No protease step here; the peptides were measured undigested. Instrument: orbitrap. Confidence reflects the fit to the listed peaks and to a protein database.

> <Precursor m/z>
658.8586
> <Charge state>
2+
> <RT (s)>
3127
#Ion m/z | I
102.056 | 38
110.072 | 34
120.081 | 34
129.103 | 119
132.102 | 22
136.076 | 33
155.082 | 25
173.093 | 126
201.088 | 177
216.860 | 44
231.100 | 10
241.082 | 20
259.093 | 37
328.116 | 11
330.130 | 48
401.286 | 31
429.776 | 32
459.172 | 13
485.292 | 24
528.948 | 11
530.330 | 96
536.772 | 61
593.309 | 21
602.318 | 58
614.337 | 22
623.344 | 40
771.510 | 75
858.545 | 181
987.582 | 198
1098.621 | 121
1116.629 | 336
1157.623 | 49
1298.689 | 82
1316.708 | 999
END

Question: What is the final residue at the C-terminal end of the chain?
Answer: Leucine or isoleucine, symbol L/I.

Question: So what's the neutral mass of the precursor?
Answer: Mass (neutral) 1315.703 Da, computed as (m/z − 1.00728) × 2.

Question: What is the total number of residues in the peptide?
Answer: It contains 11 residues.

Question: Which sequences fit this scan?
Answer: {"AEEESLKERLI": "confident, 99%"}

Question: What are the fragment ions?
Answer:
102.056: E immonium
132.102: y1
173.093: a2
201.088: b2
231.100: int EE-CO
241.082: int EE-H2O
259.093: int EE
330.130: b3
401.286: y3
429.776: y7++
459.172: b4
485.292: y8-H2O++
530.330: y4
536.772: b9++
593.309: b10++
614.337: y10-H2O++
623.344: y10++
771.510: y6
858.545: y7
987.582: y8
1098.621: y9-H2O
1116.629: y9
1316.708: parent

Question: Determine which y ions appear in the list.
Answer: y1, y3, y4, y6, y7, y8, y9 and y10.

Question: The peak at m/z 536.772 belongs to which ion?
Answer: m/z 536.772 is assigned as b9++, that is, the first 9 residues (AEEESLKER), charge 2+.

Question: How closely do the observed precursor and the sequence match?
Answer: Error +3.3 ppm vs. calculated m/z 658.8564.

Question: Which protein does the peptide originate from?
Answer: Protein regulator of cytokinesis 1 (PRC1, O43663), residues 56 to 66.